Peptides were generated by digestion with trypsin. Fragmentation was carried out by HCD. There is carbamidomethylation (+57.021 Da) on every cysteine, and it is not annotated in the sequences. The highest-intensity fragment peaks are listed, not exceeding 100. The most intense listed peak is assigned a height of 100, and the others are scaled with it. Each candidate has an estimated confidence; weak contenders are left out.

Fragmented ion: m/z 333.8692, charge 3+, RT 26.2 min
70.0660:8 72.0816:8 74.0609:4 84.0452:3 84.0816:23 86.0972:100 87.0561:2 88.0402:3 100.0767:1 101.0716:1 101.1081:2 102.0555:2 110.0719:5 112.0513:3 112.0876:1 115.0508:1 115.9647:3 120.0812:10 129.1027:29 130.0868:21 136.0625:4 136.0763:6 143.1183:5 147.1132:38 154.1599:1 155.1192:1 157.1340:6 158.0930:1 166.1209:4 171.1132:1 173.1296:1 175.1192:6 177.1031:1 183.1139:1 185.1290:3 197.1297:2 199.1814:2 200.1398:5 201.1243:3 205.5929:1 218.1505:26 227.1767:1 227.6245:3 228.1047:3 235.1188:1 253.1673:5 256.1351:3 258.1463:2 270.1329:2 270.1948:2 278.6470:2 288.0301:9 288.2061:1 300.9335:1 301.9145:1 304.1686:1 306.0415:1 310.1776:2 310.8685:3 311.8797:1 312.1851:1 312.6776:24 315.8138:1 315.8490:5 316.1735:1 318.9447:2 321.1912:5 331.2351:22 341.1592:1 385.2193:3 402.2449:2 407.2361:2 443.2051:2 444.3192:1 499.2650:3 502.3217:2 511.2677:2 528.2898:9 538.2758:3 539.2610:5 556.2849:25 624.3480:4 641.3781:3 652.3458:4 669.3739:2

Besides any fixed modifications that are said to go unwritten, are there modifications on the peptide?
Modifications to report: none.

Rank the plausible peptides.
LRDNGLLAK, probability 99%

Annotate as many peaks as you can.
y1^2 (74.0609), imm K-NH3 (84.0816), imm L/I (86.0972), imm N (87.0561), imm D (88.0402), imm K (101.1081), imm R-NH3 (112.0876), y1-H2O (129.1027), y1-NH3 (130.0868), internal-GL-CO (143.1183), y1 (147.1132), internal-LA-CO (157.1340), y3^2 (166.1209), internal-GL (171.1132), internal-LA (185.1290), internal-LL-CO (199.1814), y2-H2O (200.1398), y2-NH3 (201.1243), y2 (218.1505), internal-LL (227.1767), b2-NH3 (253.1673), b5-NH3^2 (270.1329), b2 (270.1948), b5^2 (278.6470), y3 (331.2351), b3 (385.2193), y4 (444.3192), b4 (499.2650), a5 (528.2898), b5-H2O (538.2758), b5-NH3 (539.2610), b5 (556.2849), a6 (641.3781), b6-NH3 (652.3458), b6 (669.3739)

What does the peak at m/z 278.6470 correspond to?
m/z 278.6470 is identified as b5^2, representing the first 5 residues (LRDNG), charge 2+.